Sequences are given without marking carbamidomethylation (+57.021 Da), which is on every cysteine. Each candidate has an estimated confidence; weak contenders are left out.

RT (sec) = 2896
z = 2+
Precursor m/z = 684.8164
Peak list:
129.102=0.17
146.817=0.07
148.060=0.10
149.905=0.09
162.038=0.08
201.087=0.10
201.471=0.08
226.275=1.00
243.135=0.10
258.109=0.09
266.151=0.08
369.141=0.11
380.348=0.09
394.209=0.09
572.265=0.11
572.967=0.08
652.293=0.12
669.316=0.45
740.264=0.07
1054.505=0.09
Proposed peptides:
* EALEEQPPAQQE: 90%
Mods: none; Matched intensity: 36%; Source protein: RRM domain-containing protein (CHLRE_10g439700v5, A8IIL8); Location: 453-464; Protein's organism: Chlamydomonas reinhardtii; Observed mass: 1367.618 Da
Fragment assignments: {"y1": 148.060, "b2": 201.087, "y2-H2O": 258.109, "int. PPA": 266.151, "int. QPPA": 394.209, "b5": 572.265, "y6-NH3": 652.293, "y6": 669.316}

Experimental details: Organisms in this study: Synechocystis sp. PCC 6803 and Chlamydomonas reinhardtii. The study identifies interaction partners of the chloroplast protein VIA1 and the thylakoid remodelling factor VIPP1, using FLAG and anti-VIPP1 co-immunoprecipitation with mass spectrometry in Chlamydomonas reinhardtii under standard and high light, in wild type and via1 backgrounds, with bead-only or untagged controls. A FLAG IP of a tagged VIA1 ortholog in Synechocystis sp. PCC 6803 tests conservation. Proteolytic enzyme: trypsin. Note that fragmentation was by HCD.